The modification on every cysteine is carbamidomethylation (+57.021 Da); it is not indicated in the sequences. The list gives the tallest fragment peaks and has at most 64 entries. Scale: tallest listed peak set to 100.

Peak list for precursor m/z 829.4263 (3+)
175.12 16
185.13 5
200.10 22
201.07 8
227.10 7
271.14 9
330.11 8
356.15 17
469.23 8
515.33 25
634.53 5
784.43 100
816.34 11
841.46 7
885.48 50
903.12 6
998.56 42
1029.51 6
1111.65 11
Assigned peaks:
| m/z | ion |
|---|---|
| 175.12 | y1 |
| 185.13 | internal AL |
| 200.10 | internal AQ |
| 201.07 | b2-H2O |
| 227.10 | internal EP |
| 271.14 | internal AAQ |
| 330.11 | b3-H2O |
| 356.15 | internal EPE |
| 515.33 | y5 |
| 784.43 | y8 |
| 816.34 | b7 |
| 885.48 | y9 |
| 998.56 | y10 |
| 1111.65 | y11 |
Peptide candidates: {"MSEPEEIFAAAQALLTPGDLAGVR": 0.90}
Calculated mass: 2485.2523 Da; Explained intensity: 91%

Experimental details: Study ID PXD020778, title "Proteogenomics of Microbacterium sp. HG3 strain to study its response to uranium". The biological material was derived from Microbacterium sp. The proteins underwent trypsin digestion. Acquisition instrument: Q Exactive HF.